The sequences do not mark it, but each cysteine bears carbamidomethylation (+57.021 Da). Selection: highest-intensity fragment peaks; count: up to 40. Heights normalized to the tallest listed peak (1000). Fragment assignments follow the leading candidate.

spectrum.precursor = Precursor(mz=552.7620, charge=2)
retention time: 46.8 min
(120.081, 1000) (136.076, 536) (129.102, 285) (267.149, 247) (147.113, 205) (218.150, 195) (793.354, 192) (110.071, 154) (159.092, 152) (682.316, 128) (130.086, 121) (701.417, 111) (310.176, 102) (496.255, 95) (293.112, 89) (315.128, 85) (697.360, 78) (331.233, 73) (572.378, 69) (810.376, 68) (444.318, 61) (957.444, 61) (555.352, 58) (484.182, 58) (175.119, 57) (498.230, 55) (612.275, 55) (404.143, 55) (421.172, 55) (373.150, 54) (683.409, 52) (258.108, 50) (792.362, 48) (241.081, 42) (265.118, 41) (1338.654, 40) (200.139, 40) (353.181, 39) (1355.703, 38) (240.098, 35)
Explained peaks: 120.08 immonium F | 129.10 y1-18 | 130.09 y1-17 | 136.08 immonium Y | 147.11 y1 | 159.09 immonium W | 267.15 a2 | 310.18 y2 | 315.13 int QGE | 373.15 int GEW | 496.26 y3 | 682.32 y5 | 792.36 y6-18 | 793.35 y6-17 | 810.38 y6 | 957.44 y7
Best hit: FFQGEWYK
ID confidence: firm
Alternatives: none found
Formula: C56H69N11O13 | Calculated monoisotopic mass: 1103.5076 Da | Mass error: +1.6 ppm | Share of listed intensity explained: 68% | Stretches of unproven order: G4-E5

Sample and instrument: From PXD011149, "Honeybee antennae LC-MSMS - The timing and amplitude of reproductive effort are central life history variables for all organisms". The sample material stems from Apis mellifera. Proteins were subjected to digestion with trypsin. Mass spectrometer: Q Exactive.